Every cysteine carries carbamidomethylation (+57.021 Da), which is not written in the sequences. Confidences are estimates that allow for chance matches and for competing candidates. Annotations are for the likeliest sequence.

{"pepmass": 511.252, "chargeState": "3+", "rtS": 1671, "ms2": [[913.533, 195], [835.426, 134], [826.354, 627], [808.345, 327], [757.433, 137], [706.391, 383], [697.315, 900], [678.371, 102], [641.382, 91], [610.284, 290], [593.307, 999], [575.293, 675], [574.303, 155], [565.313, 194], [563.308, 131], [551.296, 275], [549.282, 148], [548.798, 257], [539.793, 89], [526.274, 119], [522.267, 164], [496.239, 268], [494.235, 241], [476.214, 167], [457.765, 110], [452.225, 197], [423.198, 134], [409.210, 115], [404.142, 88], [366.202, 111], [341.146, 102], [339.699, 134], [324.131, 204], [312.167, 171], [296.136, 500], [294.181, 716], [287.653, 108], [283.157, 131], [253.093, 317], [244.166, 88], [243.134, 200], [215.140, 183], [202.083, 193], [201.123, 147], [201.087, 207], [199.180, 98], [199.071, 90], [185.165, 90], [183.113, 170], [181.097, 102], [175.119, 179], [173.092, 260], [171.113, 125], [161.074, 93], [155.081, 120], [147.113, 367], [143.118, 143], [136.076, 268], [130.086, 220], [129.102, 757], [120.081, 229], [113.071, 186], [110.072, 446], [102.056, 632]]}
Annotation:
mz,ion
102.056,Imm-E
110.072,Imm-H
120.081,Imm-F
129.102,y1-H2O
130.086,y1-NH3
147.113,y1
183.113,TV-H2O internal
201.123,TV internal
202.083,SN internal
215.140,LE-CO internal
243.134,LE internal
294.181,y2
296.136,b3
404.142,SNSD internal
409.210,y3
494.235,b5
496.239,y4
565.313,a6
575.293,b6-H2O
593.307,b6
610.284,y5
697.315,y6
706.391,b7
808.345,y7-H2O
826.354,y7
835.426,b8
Putative peptide: TGHPTVLESNSDFK - 0.99
Mods: none
Molecular formula: C66H102N18O24
Calculated monoisotopic mass: 1530.7314 Da
Backbone bonds with an ion: 10 of 13

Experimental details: Sample organism: Homo sapiens. The sample: strain: HEK293T; medium: DMEM with 10% fetal calf serum and 2 mM glutamine; method: Q Exactive, HCD, label-free. For digestion, trypsin was used. Fragmented using HCD.